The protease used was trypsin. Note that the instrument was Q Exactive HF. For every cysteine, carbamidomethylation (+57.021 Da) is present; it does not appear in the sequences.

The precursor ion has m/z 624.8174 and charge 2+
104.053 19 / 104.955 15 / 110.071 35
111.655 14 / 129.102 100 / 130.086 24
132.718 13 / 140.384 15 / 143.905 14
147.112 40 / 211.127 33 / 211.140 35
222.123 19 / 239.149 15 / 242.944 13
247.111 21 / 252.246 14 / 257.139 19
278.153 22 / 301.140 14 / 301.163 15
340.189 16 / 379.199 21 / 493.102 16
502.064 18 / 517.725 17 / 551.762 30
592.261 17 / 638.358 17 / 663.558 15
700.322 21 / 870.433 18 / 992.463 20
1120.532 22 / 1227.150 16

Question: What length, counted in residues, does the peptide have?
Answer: 11 residues long.

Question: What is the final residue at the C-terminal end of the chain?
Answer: Lysine (K).

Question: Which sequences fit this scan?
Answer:
1. KQQDEAVATMK: near certain, 99%

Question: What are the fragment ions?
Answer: imm. M at 104.053, y1-H2O at 129.102, y1-NH3 at 130.086, y1 at 147.112, b2-H2O at 239.149, y2 at 278.153, y3 at 379.199, b10++ at 551.762, b6 at 700.322, b8 at 870.433, y9 at 992.463, y10 at 1120.532

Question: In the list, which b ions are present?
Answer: b6, b8 and b10.

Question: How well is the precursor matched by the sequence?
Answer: m/z (calc) = 624.8163; error = +1.8 ppm.

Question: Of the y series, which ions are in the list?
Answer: y1, y2, y3, y9 and y10.

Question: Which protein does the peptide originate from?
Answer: N-acetyl-D-glucosamine kinase (LOC116301978, A0A6P8IJX4, Actinia tenebrosa), residues 86 to 96.